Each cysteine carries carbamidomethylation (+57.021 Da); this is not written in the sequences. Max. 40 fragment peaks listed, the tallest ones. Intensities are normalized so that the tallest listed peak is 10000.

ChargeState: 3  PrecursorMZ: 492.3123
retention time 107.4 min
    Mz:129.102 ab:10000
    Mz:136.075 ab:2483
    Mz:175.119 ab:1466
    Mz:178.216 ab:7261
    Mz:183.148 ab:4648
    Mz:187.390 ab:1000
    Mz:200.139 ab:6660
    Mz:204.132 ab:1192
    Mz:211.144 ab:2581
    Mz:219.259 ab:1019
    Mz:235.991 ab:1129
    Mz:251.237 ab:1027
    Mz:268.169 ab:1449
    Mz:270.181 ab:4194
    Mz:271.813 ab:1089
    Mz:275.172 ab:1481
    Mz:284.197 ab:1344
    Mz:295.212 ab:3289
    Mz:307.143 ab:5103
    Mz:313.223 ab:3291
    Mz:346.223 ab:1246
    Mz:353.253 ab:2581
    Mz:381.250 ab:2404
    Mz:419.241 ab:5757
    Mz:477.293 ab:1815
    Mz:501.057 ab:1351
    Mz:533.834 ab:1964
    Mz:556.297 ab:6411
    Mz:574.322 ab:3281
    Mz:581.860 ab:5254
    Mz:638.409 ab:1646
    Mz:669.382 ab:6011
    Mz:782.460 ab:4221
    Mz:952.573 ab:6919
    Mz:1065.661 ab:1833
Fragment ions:
175.119	y1+
419.241	y3+
556.297	y4+
669.382	y5+
782.460	y6+
952.573	y8+
1065.661	y9+
581.860	y10++
638.409	y11++
200.139	b2+
313.223	b3+
295.212	b3-H2O+
183.148	internal LP-CO
211.144	internal LP
284.197	internal LGL
381.250	internal LPLG
Candidate: AKLPLGLLLHPFR (secure, 99%)
Mods: none
Molecular formula: C72H119N19O14
Error: -2.2 ppm
Bonds covered: 9 of 12
Precursor neutral mass: 1473.915 Da
Residues the ladder does not order: A1-K2, G6-L7, P11-F12

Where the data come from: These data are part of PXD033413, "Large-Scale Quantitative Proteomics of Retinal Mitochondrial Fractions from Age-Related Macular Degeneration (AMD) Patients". Organism: Homo sapiens. Recorded for this sample: material: retinal pigment epithelium, organelle-enriched fraction; clinical group: early AMD (Minnesota Grading System stage 2). The digestion used trypsin. Spectrometer: Orbitrap Fusion Lumos.